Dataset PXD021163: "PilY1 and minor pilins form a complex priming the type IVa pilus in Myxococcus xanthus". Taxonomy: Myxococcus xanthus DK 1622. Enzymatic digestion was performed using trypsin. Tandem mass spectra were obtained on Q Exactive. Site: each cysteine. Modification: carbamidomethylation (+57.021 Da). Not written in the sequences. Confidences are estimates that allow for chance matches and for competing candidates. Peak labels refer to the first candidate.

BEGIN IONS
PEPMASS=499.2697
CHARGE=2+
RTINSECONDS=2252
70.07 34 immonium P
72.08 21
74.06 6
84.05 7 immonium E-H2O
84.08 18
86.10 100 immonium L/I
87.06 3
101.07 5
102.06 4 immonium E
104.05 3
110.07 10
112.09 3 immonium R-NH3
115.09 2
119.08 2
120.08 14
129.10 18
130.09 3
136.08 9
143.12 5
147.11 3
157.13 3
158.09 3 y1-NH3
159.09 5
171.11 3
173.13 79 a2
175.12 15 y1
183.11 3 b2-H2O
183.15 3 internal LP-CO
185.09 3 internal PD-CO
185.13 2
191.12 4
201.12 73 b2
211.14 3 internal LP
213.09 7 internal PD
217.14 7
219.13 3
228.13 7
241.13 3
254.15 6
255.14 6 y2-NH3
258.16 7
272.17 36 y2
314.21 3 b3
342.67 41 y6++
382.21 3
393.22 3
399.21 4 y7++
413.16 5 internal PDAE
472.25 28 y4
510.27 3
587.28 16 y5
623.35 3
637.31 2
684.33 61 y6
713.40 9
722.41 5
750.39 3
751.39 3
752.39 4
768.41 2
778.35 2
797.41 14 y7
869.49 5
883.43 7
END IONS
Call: SILPDAEPR, probability 0.99
PTMs: none; Chemical formula: C43H72N12O15; Theoretical neutral mass: 996.5240 Da; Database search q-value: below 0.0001; Protein: Lysophospholipase AgmH (agmH, Q1D3G9); Residues: 21-29; Taxon: Myxococcus xanthus; Observed mass: 996.525 Da; Order taken from the database: S1-I2, A6-E7